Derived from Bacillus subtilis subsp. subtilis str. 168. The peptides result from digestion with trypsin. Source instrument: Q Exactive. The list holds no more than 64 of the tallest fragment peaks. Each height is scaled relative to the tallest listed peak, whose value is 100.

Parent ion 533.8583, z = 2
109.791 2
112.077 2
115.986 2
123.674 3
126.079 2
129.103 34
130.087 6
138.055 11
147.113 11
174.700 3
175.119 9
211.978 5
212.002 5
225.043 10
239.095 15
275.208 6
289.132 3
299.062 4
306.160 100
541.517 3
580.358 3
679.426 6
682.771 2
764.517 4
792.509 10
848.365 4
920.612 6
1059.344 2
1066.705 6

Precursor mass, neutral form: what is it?
From (m/z − 1.00728) × 2 we get 1065.702 Da.

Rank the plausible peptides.
RPVQVVLKK 98%

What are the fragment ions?
y1-H2O at 129.103, y1 at 147.113, b7 at 792.509, p at 1066.705, y2 at 275.208, b6 at 679.426, y1-NH3 at 130.087, b8 at 920.612, a7 at 764.517, b5 at 580.358

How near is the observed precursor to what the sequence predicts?
From the calculated m/z, 533.8584, an error of -0.2 ppm follows.

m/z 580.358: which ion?
Identity of m/z 580.358: b5 - the first 5 residues (RPVQV), charge 1+.

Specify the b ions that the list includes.
b5, b6, b7 and b8.